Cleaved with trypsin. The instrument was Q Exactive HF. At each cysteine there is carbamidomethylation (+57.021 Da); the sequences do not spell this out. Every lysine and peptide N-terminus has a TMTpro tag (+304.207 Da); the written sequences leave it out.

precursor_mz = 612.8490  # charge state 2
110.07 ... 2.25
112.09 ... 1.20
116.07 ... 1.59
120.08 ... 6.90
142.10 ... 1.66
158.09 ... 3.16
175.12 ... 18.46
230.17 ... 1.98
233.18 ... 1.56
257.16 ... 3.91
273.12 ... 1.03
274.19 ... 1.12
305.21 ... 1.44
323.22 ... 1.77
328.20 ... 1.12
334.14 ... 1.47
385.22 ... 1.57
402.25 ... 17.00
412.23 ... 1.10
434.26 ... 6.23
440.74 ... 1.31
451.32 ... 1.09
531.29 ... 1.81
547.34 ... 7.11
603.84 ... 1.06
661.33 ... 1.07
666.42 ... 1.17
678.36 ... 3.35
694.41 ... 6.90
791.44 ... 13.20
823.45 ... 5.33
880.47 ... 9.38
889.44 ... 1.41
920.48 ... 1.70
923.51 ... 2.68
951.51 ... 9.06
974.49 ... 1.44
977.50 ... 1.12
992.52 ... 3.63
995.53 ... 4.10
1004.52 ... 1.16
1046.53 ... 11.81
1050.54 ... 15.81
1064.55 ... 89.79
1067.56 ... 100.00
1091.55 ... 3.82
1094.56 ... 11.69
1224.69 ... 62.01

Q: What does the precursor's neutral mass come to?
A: 1223.683 Da, calculated as (m/z − 1.00728) × 2.

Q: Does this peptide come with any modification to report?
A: No modification to report.

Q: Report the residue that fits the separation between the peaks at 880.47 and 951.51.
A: Gap 71.04: alanine (A), residue mass 71.04.

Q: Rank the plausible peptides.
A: ELFEGAVR
Certainty: almost certain
Alternatives: n/a

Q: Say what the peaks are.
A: 112.09 (Imm-R-NH3); 120.08 (Imm-F); 158.09 (y1-NH3); 175.12 (y1); 257.16 (y2-NH3); 274.19 (y2); 305.21 (cleaved tag); 328.20 (y3-NH3); 334.14 (internal FEG); 385.22 (y4-NH3); 402.25 (y4); 434.26 (b1); 531.29 (y5); 547.34 (b2); 603.84 (p-H2O^2); 661.33 (y6-NH3); 666.42 (a3); 678.36 (y6); 694.41 (b3); 791.44 (y7); 823.45 (b4); 880.47 (b5); 923.51 (a6); 951.51 (b6); 1224.69 (p)

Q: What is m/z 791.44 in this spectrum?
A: Ion: y7. m/z: 791.44. Corresponds to the last 7 residues (LFEGAVR), charge 1+.

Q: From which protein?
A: GTP-binding protein REM 2 (Rem2, Q9WTY2), residues 269 to 276.

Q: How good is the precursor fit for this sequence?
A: The m/z should be 612.8490 in theory, so the error is 0.0 ppm.